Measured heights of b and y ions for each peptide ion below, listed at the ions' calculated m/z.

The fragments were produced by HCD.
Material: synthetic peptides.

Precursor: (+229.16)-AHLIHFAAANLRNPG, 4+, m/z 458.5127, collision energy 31
173.092 / 0.350 (y2),
219.637 / 0.030 (b2²⁺),
276.179 / 0.020 (b3²⁺),
287.135 / 0.030 (y3),
301.207 / 0.050 (b1),
316.859 / 0.150 (b6³⁺),
332.721 / 0.030 (b4²⁺),
340.538 / 0.190 (b7³⁺),
364.217 / 0.070 (b8³⁺),
401.250 / 1.000 (b5²⁺),
438.266 / 0.160 (b2),
443.236 / 0.300 (y4),
474.784 / 0.430 (b6²⁺),
510.303 / 0.640 (b7²⁺),
515.639 / 0.170 (b12³⁺),
545.822 / 0.550 (b8²⁺),
551.350 / 0.210 (b3),
553.653 / 0.280 (b13³⁺),
556.320 / 0.210 (y5),
581.340 / 0.130 (b9²⁺),
638.362 / 0.110 (b10²⁺),
664.434 / 0.420 (b4),
670.363 / 0.200 (y6),
694.904 / 0.020 (b11²⁺),
741.400 / 0.050 (y7),
801.493 / 0.040 (b5),
812.437 / 0.040 (y8)

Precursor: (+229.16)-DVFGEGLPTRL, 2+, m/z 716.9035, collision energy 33
288.203 / 0.060 (y2),
345.197 / 1.000 (b1),
444.266 / 0.640 (b2),
486.303 / 0.340 (y4),
591.334 / 0.330 (b3),
599.388 / 0.060 (y5),
648.355 / 0.170 (b4),
651.356 / 0.810 (b10²⁺),
656.409 / 0.980 (y6),
777.398 / 0.650 (b5),
785.452 / 0.070 (y7),
834.419 / 0.510 (b6),
842.473 / 0.290 (y8),
947.504 / 0.800 (b7),
989.541 / 0.390 (y9),
1088.610 / 0.410 (y10),
1145.604 / 0.050 (b9)

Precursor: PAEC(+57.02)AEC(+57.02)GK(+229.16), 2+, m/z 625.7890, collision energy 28
169.097 / 0.380 (b2),
298.140 / 0.590 (b3),
433.297 / 0.620 (y2),
458.170 / 0.330 (b4),
529.208 / 0.210 (b5),
541.744 / 0.260 (y7²⁺),
593.328 / 1.000 (y3),
658.250 / 0.250 (b6),
722.370 / 0.740 (y4),
793.408 / 0.660 (y5),
953.438 / 0.390 (y6)

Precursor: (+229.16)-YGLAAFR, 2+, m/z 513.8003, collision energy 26
175.119 / 0.730 (y1),
322.187 / 0.030 (y2),
393.234 / 0.220 (b1),
450.255 / 0.060 (b2),
464.262 / 0.050 (y4),
563.339 / 0.170 (b3),
577.346 / 0.040 (y5),
634.376 / 0.730 (b4),
705.413 / 1.000 (b5),
852.482 / 0.490 (b6)

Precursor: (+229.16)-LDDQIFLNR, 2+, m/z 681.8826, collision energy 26
175.119 / 0.320 (y1),
289.162 / 0.050 (y2),
343.254 / 0.190 (b1),
402.246 / 0.060 (y3),
458.281 / 0.490 (b2),
549.314 / 0.090 (y4),
573.308 / 1.000 (b3),
662.398 / 0.060 (y5),
701.367 / 0.170 (b4),
790.457 / 0.880 (y6),
814.451 / 0.360 (b5),
905.484 / 0.400 (y7),
961.519 / 0.270 (b6),
1020.511 / 0.220 (y8),
1074.603 / 0.160 (b7),
1188.646 / 0.210 (b8)

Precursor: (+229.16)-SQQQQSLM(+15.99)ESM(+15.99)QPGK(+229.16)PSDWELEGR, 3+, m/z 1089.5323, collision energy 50
175.119 / 0.370 (y1),
181.095 / 0.030 (y3²⁺),
232.140 / 0.830 (y2),
317.202 / 0.720 (b1),
361.183 / 0.110 (y3),
445.261 / 0.830 (b2),
474.267 / 0.320 (y4),
573.319 / 0.870 (b3),
603.310 / 0.100 (y5),
701.378 / 0.680 (b4),
789.389 / 1.000 (y6),
800.420 / 0.060 (y12²⁺),
829.437 / 0.550 (b5),
904.416 / 0.070 (y7),
916.469 / 0.420 (b6),
991.448 / 0.040 (y8),
1029.553 / 0.120 (b7),
1088.501 / 0.310 (y9)

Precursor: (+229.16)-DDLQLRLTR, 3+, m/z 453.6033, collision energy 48
175.119 / 0.530 (y1),
273.180 / 0.010 (y4²⁺),
276.167 / 0.150 (y2),
329.722 / 0.030 (y5²⁺),
345.197 / 0.330 (b1),
389.251 / 0.180 (y3),
393.751 / 0.020 (y6²⁺),
450.293 / 0.090 (y7²⁺),
460.224 / 1.000 (b2),
485.780 / 0.020 (b6²⁺),
507.806 / 0.030 (y8²⁺),
573.308 / 0.110 (b3),
701.367 / 0.050 (b4),
814.451 / 0.010 (b5)

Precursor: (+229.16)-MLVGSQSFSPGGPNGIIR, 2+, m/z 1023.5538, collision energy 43
175.119 / 0.320 (y1),
288.203 / 0.050 (y2),
361.211 / 1.000 (b1),
401.287 / 0.020 (y3),
458.309 / 0.070 (y4),
474.295 / 0.690 (b2),
573.363 / 0.210 (b3),
630.385 / 0.150 (b4),
669.404 / 0.050 (y6),
717.417 / 0.090 (b5),
726.426 / 0.050 (y7),
783.447 / 0.030 (y8),
845.475 / 0.090 (b6),
880.500 / 0.200 (y9),
932.507 / 0.080 (b7),
967.532 / 0.050 (y10),
1079.576 / 0.020 (b8),
1114.600 / 0.040 (y11),
1166.608 / 0.030 (b9),
1201.632 / 0.050 (y12),
1329.691 / 0.020 (y13),
1416.723 / 0.030 (y14),
1473.745 / 0.080 (y15),
1474.756 / 0.040 (b13),
1572.813 / 0.030 (y16),
1685.897 / 0.020 (y17)

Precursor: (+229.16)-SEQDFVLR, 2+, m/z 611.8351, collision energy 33
175.119 / 0.570 (y1),
288.203 / 0.050 (y2),
317.202 / 0.080 (b1),
387.271 / 0.040 (y3),
446.245 / 0.170 (b2),
534.340 / 0.940 (y4),
574.303 / 0.060 (b3),
649.367 / 0.050 (y5),
689.330 / 1.000 (b4),
777.425 / 0.100 (y6),
836.399 / 0.380 (b5),
906.468 / 0.070 (y7),
935.467 / 0.440 (b6),
1048.551 / 0.260 (b7)

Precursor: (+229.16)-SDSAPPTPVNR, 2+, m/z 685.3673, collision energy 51
175.119 / 0.500 (y1),
289.162 / 0.090 (y2),
317.202 / 0.150 (b1),
388.230 / 0.020 (y3),
426.240 / 0.020 (y8²⁺),
432.229 / 0.950 (b2),
485.283 / 0.230 (y4),
519.261 / 0.830 (b3),
586.331 / 0.020 (y5),
590.298 / 1.000 (b4),
683.383 / 0.060 (y6),
687.351 / 0.090 (b5),
780.436 / 0.100 (y7),
784.404 / 0.010 (b6),
851.473 / 0.020 (y8),
885.452 / 0.020 (b7),
938.505 / 0.090 (y9)